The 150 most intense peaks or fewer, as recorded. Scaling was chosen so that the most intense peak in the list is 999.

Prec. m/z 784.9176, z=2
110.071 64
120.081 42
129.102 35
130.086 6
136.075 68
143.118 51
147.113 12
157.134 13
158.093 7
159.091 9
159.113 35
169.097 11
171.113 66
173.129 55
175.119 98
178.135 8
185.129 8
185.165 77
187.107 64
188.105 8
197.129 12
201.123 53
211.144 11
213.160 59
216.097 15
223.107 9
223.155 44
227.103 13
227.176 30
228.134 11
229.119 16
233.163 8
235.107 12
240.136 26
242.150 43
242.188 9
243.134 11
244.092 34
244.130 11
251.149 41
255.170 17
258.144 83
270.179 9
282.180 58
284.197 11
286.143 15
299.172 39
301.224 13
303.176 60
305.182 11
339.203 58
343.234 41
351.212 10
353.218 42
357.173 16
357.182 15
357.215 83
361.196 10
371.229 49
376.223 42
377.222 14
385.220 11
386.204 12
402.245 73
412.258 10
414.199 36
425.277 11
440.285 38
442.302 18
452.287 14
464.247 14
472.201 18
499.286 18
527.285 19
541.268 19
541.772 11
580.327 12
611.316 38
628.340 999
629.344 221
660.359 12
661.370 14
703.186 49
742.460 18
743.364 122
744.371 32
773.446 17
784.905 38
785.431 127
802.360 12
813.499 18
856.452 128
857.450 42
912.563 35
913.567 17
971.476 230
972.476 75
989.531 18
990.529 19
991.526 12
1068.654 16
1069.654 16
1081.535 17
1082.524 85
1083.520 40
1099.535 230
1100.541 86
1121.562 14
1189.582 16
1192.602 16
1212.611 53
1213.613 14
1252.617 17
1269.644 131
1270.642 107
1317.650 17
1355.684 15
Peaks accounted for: 175.12 = y_1, 303.18 = y_2, 402.25 = y_3, 628.34 = y_5, 743.36 = y_6, 856.45 = y_7, 971.48 = y_8, 1099.54 = y_9, 1212.61 = y_10, 1269.64 = y_11, 187.11 = b_2, 357.22 = b_4, 158.09 = y_1-NH3, 385.22 = y_3-NH3, 611.32 = y_5-NH3, 1081.54 = y_9-H2O, 541.27 = y_9-H2O^2, 1252.62 = y_11-NH3, 169.10 = b_2-H2O, 282.18 = b_3-H2O, 339.20 = b_4-H2O, 452.29 = b_5-H2O, 159.11 = a_2, 143.12 = int. IG-CO, 171.11 = int. IG, 173.13 = int. SI-CO, 201.12 = int. SI, 216.10 = int. QD-CO, 227.10 = int. PE, 228.13 = int. VQ, 229.12 = int. DL, 240.14 = int. SIG-H2O, 242.15 = int. LQ, 244.09 = int. QD, 258.14 = int. SIG, 284.20 = int. IGL, 299.17 = int. GLQ, 357.17 = int. LQD, 371.23 = int. SIGL, 412.26 = int. IGLQ, 414.20 = int. GLQD, 472.20 = int. QDLD, 541.77 = y_9-H2O^2 iso1, 629.34 = y_5 iso1, 744.37 = y_6 iso1, 857.45 = y_7 iso1, 972.48 = y_8 iso1, 1100.54 = y_9 iso1, 1213.61 = y_10 iso1, 1270.64 = y_11 iso1
Interpretation: VSIGLQDLDPEVQR (99%)
Molecular formula: C67H113N19O24
Calculated monoisotopic mass: 1567.8206 Da
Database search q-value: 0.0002
Observed mass: 1567.821 Da
Order not shown by the fragments: V1-S2, P10-E11
Likely interfering peptide: IVYAMSELGLNASAK/2 at m/z 783.91, with 147.11 = y_1, 213.16 = b_2, 305.18 = y_3, 376.22 = b_3, 773.45 = y_8, 989.53 = y_10

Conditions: Peptides were generated by digestion with trypsin. Mass spectrometer used: Q Exactive.